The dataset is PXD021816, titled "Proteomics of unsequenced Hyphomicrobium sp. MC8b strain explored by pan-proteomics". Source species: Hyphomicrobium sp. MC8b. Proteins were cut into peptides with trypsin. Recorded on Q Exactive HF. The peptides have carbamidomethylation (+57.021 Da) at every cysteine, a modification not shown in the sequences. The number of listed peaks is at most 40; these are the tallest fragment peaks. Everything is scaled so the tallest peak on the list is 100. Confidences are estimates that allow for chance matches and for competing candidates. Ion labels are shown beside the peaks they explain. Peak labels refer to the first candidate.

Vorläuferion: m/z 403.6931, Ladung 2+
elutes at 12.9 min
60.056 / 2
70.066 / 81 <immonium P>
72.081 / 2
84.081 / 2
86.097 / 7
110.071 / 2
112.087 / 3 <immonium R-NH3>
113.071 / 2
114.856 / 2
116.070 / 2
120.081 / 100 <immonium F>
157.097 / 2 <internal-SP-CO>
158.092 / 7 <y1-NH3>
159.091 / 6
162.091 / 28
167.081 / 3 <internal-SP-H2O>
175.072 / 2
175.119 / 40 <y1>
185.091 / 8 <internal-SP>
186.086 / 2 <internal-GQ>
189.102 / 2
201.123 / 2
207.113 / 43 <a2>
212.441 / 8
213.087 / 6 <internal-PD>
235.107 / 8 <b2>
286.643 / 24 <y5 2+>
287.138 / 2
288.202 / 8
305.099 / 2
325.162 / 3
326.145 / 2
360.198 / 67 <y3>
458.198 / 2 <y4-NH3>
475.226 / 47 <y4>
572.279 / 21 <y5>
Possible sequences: {"FSPDGQR": 0.90}
PTMs: none
Chemical formula: C34H51N11O12
Monoisotopic mass: 805.3719 Da
Precursor error: -0.3 ppm
Matched intensity: 84%
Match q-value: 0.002
Observed mass: 805.372 Da
Stretches of unproven order: F1-S2, G5-Q6